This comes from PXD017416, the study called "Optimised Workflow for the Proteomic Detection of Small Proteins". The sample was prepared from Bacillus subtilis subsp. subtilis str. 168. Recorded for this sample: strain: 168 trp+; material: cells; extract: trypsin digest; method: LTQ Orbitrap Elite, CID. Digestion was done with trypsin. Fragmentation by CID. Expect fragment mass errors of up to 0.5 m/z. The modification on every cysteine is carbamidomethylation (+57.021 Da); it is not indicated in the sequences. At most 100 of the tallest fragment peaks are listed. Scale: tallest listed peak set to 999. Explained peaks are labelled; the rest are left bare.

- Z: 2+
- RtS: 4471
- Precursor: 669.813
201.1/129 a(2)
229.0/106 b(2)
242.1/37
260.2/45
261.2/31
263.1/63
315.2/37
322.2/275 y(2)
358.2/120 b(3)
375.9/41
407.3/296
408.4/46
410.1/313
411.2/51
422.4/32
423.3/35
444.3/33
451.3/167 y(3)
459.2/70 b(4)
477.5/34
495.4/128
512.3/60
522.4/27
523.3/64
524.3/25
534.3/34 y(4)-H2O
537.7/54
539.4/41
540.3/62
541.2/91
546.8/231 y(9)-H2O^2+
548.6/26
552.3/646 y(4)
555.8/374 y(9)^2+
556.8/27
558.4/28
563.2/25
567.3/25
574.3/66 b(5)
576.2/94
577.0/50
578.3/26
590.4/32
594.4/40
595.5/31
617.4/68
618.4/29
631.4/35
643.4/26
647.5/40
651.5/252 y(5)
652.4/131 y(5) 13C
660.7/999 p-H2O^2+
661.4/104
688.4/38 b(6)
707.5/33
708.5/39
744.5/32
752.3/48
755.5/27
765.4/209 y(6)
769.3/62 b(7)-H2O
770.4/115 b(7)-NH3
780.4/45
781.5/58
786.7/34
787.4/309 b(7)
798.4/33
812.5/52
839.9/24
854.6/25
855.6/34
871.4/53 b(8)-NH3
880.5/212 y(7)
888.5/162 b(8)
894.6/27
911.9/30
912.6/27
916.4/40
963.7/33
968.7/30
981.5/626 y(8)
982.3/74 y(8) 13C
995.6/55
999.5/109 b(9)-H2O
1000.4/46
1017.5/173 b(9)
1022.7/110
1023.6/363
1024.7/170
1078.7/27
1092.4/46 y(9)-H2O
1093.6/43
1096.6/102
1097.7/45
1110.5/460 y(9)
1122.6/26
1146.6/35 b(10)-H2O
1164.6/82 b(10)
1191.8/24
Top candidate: DIETDNVTEFR (prob. 99%)
Explained intensity: 61%
Bond coverage: 9 of 10
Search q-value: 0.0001
Protein: Methylthioribose-1-phosphate isomerase (mtnA, O31662)
Position in protein: 70-80
Observed mass: 1337.611 Da
Residues whose order the peaks leave open: D1-I2